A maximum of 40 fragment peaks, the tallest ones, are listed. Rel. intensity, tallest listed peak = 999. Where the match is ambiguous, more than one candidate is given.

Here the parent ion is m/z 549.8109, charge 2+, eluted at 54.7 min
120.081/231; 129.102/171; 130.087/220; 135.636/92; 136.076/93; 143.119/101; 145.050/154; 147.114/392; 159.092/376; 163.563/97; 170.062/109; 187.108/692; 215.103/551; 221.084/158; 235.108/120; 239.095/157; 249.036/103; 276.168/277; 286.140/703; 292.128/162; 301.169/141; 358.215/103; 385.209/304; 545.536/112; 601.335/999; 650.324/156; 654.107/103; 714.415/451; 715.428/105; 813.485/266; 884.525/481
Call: DVAVIPLDTR
Confidence: 99%
Other contenders: n/a
Mods: none | Molecular formula: C48H83N13O16 | Calculated monoisotopic mass: 1097.6081 Da | Error: -0.8 ppm | Cleavages seen: 5 of 9 | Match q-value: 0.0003 | Source protein: DNA, SC020 (AO090020000042, Q2U576) | Protein positions: 227-236 | Species: Aspergillus oryzae
Fragment matches:
187.108 → a2
215.103 → b2
276.168 → y2
286.140 → b3
301.169 → y5++
385.209 → b4
601.335 → y5
714.415 → y6
813.485 → y7
884.525 → y8

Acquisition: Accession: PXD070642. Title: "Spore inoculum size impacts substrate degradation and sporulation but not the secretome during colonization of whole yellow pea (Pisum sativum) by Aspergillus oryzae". Species in the dataset: Lathyrus oleraceus and Aspergillus oryzae RIB40. The study asks how spore inoculum size affects solid-state fermentation of whole yellow pea by Aspergillus oryzae, grown for 7 days. Aqueous extracts of colonized peas from different inoculum sizes were compared by secretome proteomics, alongside enzyme assays, colonization, biomass loss and sporulation. Sample details: material: aqueous extract of colonized pea; time: 7 days; medium: whole yellow pea (solid-state fermentation). The digesting enzyme was trypsin. Instrument used: Orbitrap Exploris 480.